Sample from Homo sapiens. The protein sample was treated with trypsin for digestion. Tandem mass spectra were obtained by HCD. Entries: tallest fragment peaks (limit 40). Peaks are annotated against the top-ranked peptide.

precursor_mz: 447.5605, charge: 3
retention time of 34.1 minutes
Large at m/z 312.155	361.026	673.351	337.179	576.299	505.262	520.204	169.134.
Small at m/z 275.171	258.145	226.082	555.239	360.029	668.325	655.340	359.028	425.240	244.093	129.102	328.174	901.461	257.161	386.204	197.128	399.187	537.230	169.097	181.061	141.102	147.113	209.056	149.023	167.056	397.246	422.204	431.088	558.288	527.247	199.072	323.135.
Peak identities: 147.11 y1, 275.17 y2, 505.26 y4, 576.30 y5, 673.35 y6, 337.18 y6^2, 901.46 y8, 244.09 b2, 555.24 b5, 668.33 b6, 129.10 y1-18, 257.16 y2-18, 258.15 y2-17, 386.20 y3-18, 558.29 y5-18, 655.34 y6-18, 328.17 y6-18^2, 226.08 b2-18, 323.14 b3-18, 422.20 b4-18, 537.23 b5-18, 527.25 a5, 141.10 int(PA-28), 169.10 int(PA), 169.13 int(PV-28), 197.13 int(PV), 312.16 int(PVD), 399.19 int(PATE), 425.24 int(PVDL)
ID: ENPVDLPATEQK [0.99]
Modified residues: none
Molecular formula: C57H93N15O22
Error: -1.7 ppm
Measured neutral mass: 1339.660 Da